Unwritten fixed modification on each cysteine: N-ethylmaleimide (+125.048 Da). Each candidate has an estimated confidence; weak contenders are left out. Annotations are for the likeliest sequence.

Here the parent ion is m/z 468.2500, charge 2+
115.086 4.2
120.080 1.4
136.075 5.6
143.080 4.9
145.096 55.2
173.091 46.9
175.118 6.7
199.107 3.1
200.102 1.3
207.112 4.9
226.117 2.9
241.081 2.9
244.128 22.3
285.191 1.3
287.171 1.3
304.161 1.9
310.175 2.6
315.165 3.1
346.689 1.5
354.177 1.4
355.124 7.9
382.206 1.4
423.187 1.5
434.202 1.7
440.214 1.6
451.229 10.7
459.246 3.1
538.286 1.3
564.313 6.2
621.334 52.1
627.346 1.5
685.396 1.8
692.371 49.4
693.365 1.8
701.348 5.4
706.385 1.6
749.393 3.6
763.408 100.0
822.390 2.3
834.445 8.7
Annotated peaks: 115.086 (internal AA-CO), 120.080 (immonium F), 143.080 (internal AA), 145.096 (a2+), 173.091 (b2+), 175.118 (y1+), 200.102 (internal AAG), 226.117 (b3-H2O+), 244.128 (b3+), 287.171 (a4+), 304.161 (y2+), 315.165 (b4+), 346.689 (y6++), 354.177 (b5-H2O+), 382.206 (y7++), 434.202 (y3-NH3+), 451.229 (y3+), 459.246 (precursor-H2O++), 564.313 (y4+), 621.334 (y5+), 692.371 (y6+), 763.408 (y7+), 834.445 (y8+)
Interpretation: TAAAGLFER
Reliability: 0.99
Modifications: none; Theoretical neutral mass: 934.4872 Da; Mass error: -1.9 ppm; Intensity explained: 88%; Bonds covered: 8 of 8; Measured neutral mass: 934.485 Da; Residues whose order the peaks leave open: none

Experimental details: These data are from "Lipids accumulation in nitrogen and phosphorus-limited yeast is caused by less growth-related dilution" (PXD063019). Species listed for the study: Yarrowia lipolytica and Rhodotorula toruloides. Sample details: strain: IFO0880; material: cells; method: label-free data-dependent acquisition, Orbitrap Fusion Lumos. enzyme=trypsin. Fragmentation = HCD.